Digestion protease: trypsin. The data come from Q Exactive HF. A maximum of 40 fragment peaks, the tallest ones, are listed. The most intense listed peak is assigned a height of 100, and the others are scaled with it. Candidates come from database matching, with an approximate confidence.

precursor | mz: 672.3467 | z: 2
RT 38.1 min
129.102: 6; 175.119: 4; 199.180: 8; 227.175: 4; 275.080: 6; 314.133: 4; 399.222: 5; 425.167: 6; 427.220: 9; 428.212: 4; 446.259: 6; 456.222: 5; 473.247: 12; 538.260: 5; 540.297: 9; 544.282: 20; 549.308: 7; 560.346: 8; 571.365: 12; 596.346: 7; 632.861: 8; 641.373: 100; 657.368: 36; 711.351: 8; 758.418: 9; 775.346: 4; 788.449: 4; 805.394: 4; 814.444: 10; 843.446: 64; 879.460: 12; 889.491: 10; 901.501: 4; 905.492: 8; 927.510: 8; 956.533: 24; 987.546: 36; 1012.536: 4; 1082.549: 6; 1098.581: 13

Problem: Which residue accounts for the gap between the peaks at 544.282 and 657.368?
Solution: The residue matching the gap of 113.086 is leucine or isoleucine (L/I), residue mass 113.084.

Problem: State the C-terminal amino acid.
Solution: Arginine, written R.

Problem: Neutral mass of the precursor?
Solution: With 1.00728 as the proton mass, (m/z − 1.00728) × 2 = 1342.679 Da.

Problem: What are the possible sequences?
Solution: GGC(cam)LLWIAPSGGR, 0.99

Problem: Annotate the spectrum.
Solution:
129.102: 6 none; 175.119: 4 y1; 199.180: 8 none; 227.175: 4 none; 275.080: 6 b3; 314.133: 4 none; 399.222: 5 none; 425.167: 6 none; 427.220: 9 none; 428.212: 4 none; 446.259: 6 none; 456.222: 5 y5-NH3; 473.247: 12 y5; 538.260: 5 none; 540.297: 9 none; 544.282: 20 y6; 549.308: 7 none; 560.346: 8 none; 571.365: 12 none; 596.346: 7 none; 632.861: 8 none; 641.373: 100 none; 657.368: 36 y7; 711.351: 8 none; 758.418: 9 none; 775.346: 4 none; 788.449: 4 none; 805.394: 4 none; 814.444: 10 none; 843.446: 64 y8; 879.460: 12 none; 889.491: 10 none; 901.501: 4 none; 905.492: 8 none; 927.510: 8 none; 956.533: 24 y9; 987.546: 36 none; 1012.536: 4 none; 1082.549: 6 none; 1098.581: 13 none

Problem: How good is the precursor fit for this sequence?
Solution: Error -2.0 ppm vs. calculated m/z 672.3481.

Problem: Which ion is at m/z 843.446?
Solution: It is y8 at m/z 843.446: the last 8 residues (WIAPSGGR), charge 1+.

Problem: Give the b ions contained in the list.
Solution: b3.

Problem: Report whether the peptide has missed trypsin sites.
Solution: No missed cleavages.